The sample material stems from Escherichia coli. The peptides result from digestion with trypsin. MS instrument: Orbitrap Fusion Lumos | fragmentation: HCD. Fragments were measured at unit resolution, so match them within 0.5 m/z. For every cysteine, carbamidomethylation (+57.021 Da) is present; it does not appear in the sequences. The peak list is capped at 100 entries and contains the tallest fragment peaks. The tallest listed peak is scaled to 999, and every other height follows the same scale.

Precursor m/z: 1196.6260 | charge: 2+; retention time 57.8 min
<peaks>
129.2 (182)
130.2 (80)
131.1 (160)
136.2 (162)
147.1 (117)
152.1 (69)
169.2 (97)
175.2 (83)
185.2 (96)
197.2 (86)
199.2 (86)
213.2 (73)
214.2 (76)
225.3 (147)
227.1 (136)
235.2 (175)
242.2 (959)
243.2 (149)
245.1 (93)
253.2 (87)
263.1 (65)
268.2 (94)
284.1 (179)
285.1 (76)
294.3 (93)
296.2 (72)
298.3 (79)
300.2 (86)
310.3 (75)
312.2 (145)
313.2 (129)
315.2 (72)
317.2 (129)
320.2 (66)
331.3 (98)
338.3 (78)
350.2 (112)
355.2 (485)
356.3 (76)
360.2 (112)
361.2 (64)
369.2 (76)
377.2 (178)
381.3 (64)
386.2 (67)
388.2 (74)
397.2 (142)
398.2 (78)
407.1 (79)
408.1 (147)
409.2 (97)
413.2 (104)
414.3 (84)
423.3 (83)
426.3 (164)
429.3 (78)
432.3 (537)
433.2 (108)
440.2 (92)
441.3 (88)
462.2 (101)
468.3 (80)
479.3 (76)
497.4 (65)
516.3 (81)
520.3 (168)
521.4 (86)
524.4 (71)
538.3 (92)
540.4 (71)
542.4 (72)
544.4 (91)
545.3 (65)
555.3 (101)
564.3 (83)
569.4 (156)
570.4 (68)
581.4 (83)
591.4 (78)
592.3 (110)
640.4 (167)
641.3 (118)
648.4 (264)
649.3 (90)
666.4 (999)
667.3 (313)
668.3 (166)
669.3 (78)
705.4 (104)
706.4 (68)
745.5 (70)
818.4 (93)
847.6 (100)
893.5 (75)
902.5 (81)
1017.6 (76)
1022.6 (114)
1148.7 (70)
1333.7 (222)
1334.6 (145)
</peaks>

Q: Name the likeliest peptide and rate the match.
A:
1) LQILADEYLPVDEGGIPHDGLK | confident, 99%

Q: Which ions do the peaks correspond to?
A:
ion	m/z
y1-H2O	129.2
imm. Y	136.2
y1	147.1
a2	214.2
b2	242.2
y3-NH3	300.2
y3	317.2
b3-NH3	338.3
b3	355.2
b3 isotope	356.3
y4	432.3
y4 isotope	433.2
b4	468.3
y5	569.4
y5 isotope	570.4
y6-H2O	648.4
y6	666.4
y6 isotope	667.3
y9	893.5
y10	1022.6
y13	1333.7
y13 isotope	1334.6

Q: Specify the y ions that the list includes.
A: y1, y3, y4, y5, y6, y9, y10 and y13.